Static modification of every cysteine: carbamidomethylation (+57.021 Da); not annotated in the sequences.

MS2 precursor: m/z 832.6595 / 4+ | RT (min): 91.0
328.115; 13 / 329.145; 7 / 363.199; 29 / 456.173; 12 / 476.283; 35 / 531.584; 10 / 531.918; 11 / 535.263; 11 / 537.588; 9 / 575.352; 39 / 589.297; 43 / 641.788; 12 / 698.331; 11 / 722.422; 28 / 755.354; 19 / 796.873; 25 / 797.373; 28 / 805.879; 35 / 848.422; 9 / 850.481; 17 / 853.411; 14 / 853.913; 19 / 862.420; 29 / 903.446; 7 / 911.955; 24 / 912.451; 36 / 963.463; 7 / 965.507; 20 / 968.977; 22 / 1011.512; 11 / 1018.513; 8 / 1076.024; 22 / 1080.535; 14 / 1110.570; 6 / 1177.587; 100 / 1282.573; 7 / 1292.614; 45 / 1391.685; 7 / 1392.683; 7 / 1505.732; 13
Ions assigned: 363.199 = y3, 476.283 = y4, 575.352 = y5, 722.422 = y6, 850.481 = y7, 965.507 = y8, 1080.535 = y9, 1177.587 = y10, 589.297 = y10++, 1292.614 = y11, 1391.685 = y12, 1505.732 = y13, 848.422 = b8, 963.463 = b9, 1282.573 = b12, 641.788 = b12++, 698.331 = b13++, 755.354 = b14++, 805.879 = b15++, 537.588 = b15+++, 862.420 = b16++, 911.955 = b17++, 968.977 = b18++, 1018.513 = b19++, 1076.024 = b20++, 535.263 = b5-H2O, 796.873 = b15-H2O++, 853.411 = b16-H2O++, 853.913 = b16-NH3++, 903.446 = b17-NH3++, 328.115 = int DPD, 329.145 = int NVD, 456.173 = int PDDQ, 797.373 = b15-H2O++ isotope, 912.451 = b17++ isotope, 1392.683 = y12 isotope
Sequences that fit:
1) ATDKHPPTDFGDLNTLVNVDPDDQFVISTR, probability 99%
Modified residues: none
Formula: C145H223N39O51
Monoisotopic mass: 3326.6055 Da
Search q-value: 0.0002
From protein: Arginine kinase (A0A4D5RY41)
Organism: Ixodes scapularis
Neutral mass: 3326.609 Da

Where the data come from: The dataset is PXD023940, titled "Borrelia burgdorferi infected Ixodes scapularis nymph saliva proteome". Recorded for this sample: organism: Ixodes scapularis; material: saliva. Proteins were cut into peptides with trypsin. Mass spectrometer used: Q Exactive.